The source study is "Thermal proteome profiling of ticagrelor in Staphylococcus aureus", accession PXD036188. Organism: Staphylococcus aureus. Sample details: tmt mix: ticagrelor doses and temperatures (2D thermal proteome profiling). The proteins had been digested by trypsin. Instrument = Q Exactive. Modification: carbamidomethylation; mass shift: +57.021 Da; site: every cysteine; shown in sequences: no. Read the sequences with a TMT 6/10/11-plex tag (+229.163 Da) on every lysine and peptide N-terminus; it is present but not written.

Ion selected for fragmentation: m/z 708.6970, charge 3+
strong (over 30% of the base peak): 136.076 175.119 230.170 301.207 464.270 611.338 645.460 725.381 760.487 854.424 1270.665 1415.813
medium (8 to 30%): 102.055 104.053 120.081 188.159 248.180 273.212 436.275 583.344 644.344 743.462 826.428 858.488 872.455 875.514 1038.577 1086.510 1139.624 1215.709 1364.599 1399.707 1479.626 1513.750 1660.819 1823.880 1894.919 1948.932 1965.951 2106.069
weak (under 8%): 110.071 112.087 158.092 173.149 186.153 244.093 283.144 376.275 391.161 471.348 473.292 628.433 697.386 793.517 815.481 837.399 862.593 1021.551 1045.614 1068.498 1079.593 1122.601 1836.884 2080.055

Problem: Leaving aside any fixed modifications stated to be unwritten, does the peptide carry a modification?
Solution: No modifications to list.

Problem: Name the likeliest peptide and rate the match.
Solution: {"AYFNEMTYDDKLR": "99%"}

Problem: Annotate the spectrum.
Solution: 102.055 = imm(E); 104.053 = imm(M); 112.087 = imm(R-NH3); 120.081 = imm(F); 136.076 = imm(Y); 158.092 = y(1)-NH3; 175.119 = y(1); 230.170 = tag ion; 244.093 = int(NE); 273.212 = a(1); 301.207 = b(1); 391.161 = int(FNE); 436.275 = a(2); 464.270 = b(2); 471.348 = int(KL); 473.292 = int(DK); 583.344 = a(3); 611.338 = b(3); 628.433 = y(3)-NH3; 645.460 = y(3); 697.386 = a(4); 725.381 = b(4); 743.462 = y(4)-NH3; 760.487 = y(4); 826.428 = a(5); 837.399 = b(5)-NH3; 854.424 = b(5); 858.488 = y(5)-NH3; 875.514 = y(5); 1021.551 = y(6)-NH3; 1038.577 = y(6); 1068.498 = b(7)-H2O; 1086.510 = b(7); 1122.601 = y(7)-NH3; 1139.624 = y(7); 1270.665 = y(8); 1364.599 = b(9); 1399.707 = y(9); 1479.626 = b(10); 1513.750 = y(10); 1660.819 = y(11); 1823.880 = y(12); 1836.884 = b(11)

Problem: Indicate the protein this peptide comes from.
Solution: Ribosomal protein L11 methyltransferase (prmA, P0A0P5), residues 66 to 78.

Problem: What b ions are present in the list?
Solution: b1, b2, b3, b4, b5, b7, b9, b10 and b11.

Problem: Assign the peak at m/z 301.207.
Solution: The ion observed at m/z 301.207 is b(1). It represents the first residue (A), charge 1+.